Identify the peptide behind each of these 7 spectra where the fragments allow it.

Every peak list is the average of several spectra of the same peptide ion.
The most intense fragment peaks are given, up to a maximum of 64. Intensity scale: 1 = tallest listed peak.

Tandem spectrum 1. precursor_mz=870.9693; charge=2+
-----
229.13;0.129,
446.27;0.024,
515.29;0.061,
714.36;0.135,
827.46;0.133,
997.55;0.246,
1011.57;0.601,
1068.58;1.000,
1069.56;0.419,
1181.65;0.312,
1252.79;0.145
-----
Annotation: 229.13 b2 | 827.46 y8 | 1011.57 y10 | 1068.58 y11 | 1069.56 y11 isotope | 1181.65 y12 | 1252.79 y13
Ranking:
* EVMEALGPSGVLINVGR | 0.90
Molecular formula: C75H129N21O24S
Theoretical neutral mass: 1739.9240 Da

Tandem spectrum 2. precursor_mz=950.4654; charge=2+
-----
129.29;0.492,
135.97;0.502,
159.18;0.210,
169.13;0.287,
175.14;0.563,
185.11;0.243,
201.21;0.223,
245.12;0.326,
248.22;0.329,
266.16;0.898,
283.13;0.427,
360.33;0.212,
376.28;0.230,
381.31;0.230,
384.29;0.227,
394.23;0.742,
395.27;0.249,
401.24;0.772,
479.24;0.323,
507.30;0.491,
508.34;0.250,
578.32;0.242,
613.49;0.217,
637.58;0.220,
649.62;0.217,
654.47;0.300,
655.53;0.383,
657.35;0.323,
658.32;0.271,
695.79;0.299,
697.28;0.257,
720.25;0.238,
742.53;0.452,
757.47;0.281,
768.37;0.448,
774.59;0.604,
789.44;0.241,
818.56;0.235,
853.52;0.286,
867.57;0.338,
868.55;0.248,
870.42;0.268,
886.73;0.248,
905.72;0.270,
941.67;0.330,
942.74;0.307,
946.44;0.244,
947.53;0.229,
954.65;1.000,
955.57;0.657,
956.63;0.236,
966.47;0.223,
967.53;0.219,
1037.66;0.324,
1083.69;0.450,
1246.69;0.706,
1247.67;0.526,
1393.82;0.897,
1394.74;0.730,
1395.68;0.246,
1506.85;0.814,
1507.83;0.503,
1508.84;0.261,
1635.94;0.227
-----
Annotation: 129.29 b2 | 135.97 imm(Y) | 175.14 y1 | 248.22 b3-H2O | 266.16 b3 | 376.28 b4-H2O | 384.29 y3-NH3 | 394.23 b4 | 395.27 b4 isotope | 401.24 y3 | 507.30 b5 | 613.49 y5 | 637.58 b6-NH3 | 654.47 b6 | 742.53 y6 | 789.44 a7 | 886.73 y14^2+ | 941.67 precursor-H2O^2+ | 946.44 b8 | 954.65 y8 | 955.57 y8 isotope | 1083.69 y9 | 1246.69 y10 | 1247.67 y10 isotope | 1393.82 y11 | 1394.74 y11 isotope | 1506.85 y12 | 1507.83 y12 isotope
Ranking:
* AGHQLFYEPDELVPER | 0.99
Molecular formula: C86H126N22O27
Theoretical neutral mass: 1898.9163 Da

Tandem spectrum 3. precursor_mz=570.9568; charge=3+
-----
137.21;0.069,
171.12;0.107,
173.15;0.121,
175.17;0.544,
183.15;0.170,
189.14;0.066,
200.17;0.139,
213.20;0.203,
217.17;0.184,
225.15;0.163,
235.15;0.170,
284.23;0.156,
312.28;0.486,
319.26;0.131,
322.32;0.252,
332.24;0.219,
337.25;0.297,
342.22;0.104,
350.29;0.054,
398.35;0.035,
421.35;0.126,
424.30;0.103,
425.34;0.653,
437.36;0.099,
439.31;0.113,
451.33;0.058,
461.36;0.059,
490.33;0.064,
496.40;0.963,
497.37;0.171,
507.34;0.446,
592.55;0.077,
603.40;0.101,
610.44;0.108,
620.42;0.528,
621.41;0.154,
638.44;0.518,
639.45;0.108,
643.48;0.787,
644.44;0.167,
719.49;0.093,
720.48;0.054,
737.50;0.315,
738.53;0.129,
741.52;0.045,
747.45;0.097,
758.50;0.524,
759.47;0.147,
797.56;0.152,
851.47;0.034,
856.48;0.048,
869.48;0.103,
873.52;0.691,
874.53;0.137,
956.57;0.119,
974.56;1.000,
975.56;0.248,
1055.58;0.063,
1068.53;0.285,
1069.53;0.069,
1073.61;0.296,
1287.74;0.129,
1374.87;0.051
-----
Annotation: 175.17 y1 | 183.15 b2-NH3 | 200.17 b2 | 312.28 y2 | 319.26 b3-H2O | 322.32 y5^2+ | 337.25 b3 | 424.30 b4 | 425.34 y3 | 437.36 y7^2+ | 496.40 y4 | 507.34 b5-H2O | 610.44 a6 | 620.42 b6-H2O | 638.44 b6 | 639.45 b6 isotope | 643.48 y5 | 719.49 b7-H2O | 737.50 b7 | 738.53 b7 isotope | 741.52 y6-NH3 | 747.45 y13-H2O^2+ | 758.50 y6 | 759.47 y6 isotope | 856.48 y7-NH3 | 873.52 y7 | 874.53 y7 isotope | 956.57 y8-H2O | 974.56 y8 | 975.56 y8 isotope | 1055.58 y9-H2O | 1068.53 b10 | 1069.53 b10 isotope | 1073.61 y9 | 1287.74 y11 | 1374.87 y12
Ranking:
* AQHSTIVTDDFALHR | 0.99
Molecular formula: C74H115N23O24
Theoretical neutral mass: 1709.8485 Da

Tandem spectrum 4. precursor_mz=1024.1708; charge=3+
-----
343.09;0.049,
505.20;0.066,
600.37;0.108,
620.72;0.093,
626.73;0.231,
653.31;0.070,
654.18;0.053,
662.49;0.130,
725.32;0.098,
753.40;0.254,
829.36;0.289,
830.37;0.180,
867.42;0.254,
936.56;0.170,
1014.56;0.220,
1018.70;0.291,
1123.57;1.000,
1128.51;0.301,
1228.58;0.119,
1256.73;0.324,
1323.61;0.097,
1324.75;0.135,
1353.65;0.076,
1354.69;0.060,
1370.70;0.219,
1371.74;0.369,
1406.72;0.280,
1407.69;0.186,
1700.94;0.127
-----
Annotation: 626.73 b12^2+ | 653.31 b13-H2O^2+ | 662.49 b13^2+ | 725.32 a7 | 753.40 b7 | 867.42 y7 | 936.56 b9-NH3 | 1014.56 y8 | 1123.57 b11 | 1128.51 y9 | 1228.58 y21^2+ | 1256.73 y10 | 1323.61 b13 or b24^2+ | 1353.65 y11-NH3 | 1354.69 y11-NH3 isotope | 1370.70 y11 | 1406.72 b14-H2O | 1407.69 b14-H2O isotope | 1700.94 b16
Ranking:
* DDINSAHSLAVEATYINQNFSQQVLHR | 0.90
Molecular formula: C132H204N40O45
Theoretical neutral mass: 3069.4904 Da

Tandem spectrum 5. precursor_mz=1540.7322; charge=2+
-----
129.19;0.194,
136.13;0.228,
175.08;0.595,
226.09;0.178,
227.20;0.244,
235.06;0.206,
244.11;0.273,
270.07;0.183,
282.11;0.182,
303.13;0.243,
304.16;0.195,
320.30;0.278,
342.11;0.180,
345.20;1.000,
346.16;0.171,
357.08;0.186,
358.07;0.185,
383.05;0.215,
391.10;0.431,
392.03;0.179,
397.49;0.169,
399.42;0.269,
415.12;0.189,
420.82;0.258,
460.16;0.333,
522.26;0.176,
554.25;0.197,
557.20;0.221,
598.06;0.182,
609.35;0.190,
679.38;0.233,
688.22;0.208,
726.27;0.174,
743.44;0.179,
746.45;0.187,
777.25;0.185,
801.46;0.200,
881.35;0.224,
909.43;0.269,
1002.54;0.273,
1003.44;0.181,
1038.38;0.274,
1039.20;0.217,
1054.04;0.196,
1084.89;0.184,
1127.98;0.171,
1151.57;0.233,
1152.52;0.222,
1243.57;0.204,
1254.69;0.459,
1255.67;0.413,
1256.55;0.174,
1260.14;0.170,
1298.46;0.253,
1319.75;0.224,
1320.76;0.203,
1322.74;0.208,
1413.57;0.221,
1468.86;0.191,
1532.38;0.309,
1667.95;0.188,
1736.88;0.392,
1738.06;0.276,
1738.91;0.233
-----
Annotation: 136.13 imm(Y) | 175.08 y1 | 235.06 a2 | 270.07 y2-H2O | 320.30 b3 | 345.20 y3 | 391.10 b4 | 460.16 y4 | 554.25 b5 | 801.46 y7 | 881.35 a8 | 909.43 b8 | 1038.38 b9 | 1039.20 b9 isotope | 1151.57 b10 | 1254.69 y11 | 1255.67 y11 isotope | 1298.46 b11 | 1413.57 b12 | 1468.86 y13 | 1667.95 y15
Ranking:
* DFGAYMSHELFDAQLTPLGWNQVDGLR | 0.99
Molecular formula: C139H202N36O42S
Theoretical neutral mass: 3079.4498 Da

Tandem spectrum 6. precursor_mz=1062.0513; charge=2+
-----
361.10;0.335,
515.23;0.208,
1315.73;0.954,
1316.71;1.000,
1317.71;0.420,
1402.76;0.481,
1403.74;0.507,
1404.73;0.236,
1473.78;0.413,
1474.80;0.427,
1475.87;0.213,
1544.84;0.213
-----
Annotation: 361.10 b4 | 1315.73 y13 | 1402.76 y14 | 1403.74 y14 isotope | 1473.78 y15 | 1474.80 y15 isotope | 1544.84 y16
Ranking:
* FAAAM(ox)AAASPFASLADALLAAR | 0.60
* something else | 0.40

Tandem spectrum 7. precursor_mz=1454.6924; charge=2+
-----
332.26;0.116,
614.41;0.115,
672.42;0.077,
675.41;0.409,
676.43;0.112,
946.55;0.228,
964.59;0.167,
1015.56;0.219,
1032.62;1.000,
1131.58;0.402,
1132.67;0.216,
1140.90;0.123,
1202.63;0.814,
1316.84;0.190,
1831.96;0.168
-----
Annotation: 332.26 y3 | 675.41 y7 | 676.43 y7 isotope | 946.55 b9-H2O | 964.59 b9 | 1015.56 y10-NH3 | 1032.62 y10 | 1131.58 y11 | 1132.67 y11 isotope | 1202.63 y12 | 1831.96 y18
Ranking:
* AMSQQTM(ox)GILSNSEVIAVNQDSQGAQGK | 0.50
* AM(ox)SQQTMGILSNSEVIAVNQDSQGAQGK | 0.40

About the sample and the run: Sample organism: Zea mays. The fragments were produced by HCD. MS2 resolution: low (0.5 m/z tolerance).